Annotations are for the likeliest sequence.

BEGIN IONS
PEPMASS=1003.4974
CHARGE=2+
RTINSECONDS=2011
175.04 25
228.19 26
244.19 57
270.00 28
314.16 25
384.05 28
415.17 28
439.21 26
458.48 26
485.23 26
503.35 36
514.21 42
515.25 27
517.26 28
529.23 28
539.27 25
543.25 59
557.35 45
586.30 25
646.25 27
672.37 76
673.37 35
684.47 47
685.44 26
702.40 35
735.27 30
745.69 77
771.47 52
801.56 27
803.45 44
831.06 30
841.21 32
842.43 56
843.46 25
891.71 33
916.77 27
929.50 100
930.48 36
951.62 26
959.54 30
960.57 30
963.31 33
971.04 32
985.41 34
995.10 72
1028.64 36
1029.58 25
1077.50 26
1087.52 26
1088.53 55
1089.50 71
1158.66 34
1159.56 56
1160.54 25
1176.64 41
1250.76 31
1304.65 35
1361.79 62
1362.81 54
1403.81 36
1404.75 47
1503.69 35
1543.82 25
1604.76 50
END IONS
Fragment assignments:
175.04,b2
439.21,y3-H2O
514.21,y4
517.26,b5
539.27,b10^2
672.37,y6
673.37,y6+i
702.40,b7
745.69,y14^2
771.47,y7
842.43,y8
843.46,y8+i
916.77,y17^2
929.50,y9
930.48,y9+i
1028.64,y10
1029.58,y10+i
1077.50,b10
1304.65,y12
1361.79,y13
1362.81,y13+i
1604.76,y15
Proposed peptide: SSLNDKGEFVSAVGTGYFK
How sure: very strong, 99%
Not ruled out: none close
Modifications: none
Calculated monoisotopic mass: 2004.9793 Da
Precursor mass error: +0.5 ppm
Intensity explained: 39%
Bond coverage: 11 of 18
Order not fixed by the main ion series: L3-N4, E8-F9, G14-T15, G16-K19

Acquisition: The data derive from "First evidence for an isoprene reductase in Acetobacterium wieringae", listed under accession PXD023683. Conditions of this sample: organism: enrichment culture (Acetobacterium wieringae and Comamonas sp.); material: cells; medium: H2/bicarbonate minimal medium; treatment: no isoprene; time: 10 days. Enzyme used for proteolysis: trypsin. Acquisition: HCD on Orbitrap Fusion Lumos. MS2 resolution: low (0.5 m/z tolerance).